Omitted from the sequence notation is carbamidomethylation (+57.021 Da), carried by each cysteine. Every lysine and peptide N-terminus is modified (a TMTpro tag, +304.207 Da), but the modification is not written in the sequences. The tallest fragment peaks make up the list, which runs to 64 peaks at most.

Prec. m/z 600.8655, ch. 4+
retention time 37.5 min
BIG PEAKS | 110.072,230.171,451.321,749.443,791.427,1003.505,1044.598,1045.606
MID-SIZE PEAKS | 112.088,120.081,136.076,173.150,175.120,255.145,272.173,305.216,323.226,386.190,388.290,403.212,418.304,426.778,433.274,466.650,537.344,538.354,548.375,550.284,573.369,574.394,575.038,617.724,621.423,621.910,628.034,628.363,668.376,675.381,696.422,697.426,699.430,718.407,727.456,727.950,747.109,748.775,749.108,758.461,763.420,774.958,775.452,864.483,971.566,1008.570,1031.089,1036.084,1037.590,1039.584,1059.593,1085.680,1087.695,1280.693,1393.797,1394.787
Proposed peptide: KDIKPDLQFMPR
Conf.: confident, 99%
Other candidates: -
Theoretical neutral mass: 2399.4181 Da | Error: +6.2 ppm | Precursor neutral mass: 2399.433 Da
Fragment ions: y1 (175.12) | y2 (272.17) | y3 (403.21) | y4 (550.28) | y6 (791.43) | y8 (1003.51) | y9(2+) (718.41) | y10(2+) (774.96) | b2(2+) (426.78) | b4(3+) (466.65) | b6(3+) (537.34) | b7(3+) (575.04) | b8(3+) (617.72) | y2-17 (255.15) | y3-17 (386.19) | immonium R-17 (112.09) | immonium F (120.08) | cleaved tag (305.22)

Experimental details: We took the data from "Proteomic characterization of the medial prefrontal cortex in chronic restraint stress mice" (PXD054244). Origin (species): Mus musculus. Chronic restraint stress was used to model depression in mice, and proteins of the medial prefrontal cortex were compared between stressed and control mice by TMT-labelled quantitative proteomics. Differential proteins were analysed for functional enrichment, pointing to synaptic function, autophagy and Wnt2b/beta-catenin signalling. Recorded for this sample: material: medial prefrontal cortex. For digestion, trypsin was used. Spectrometer: Orbitrap Fusion Lumos.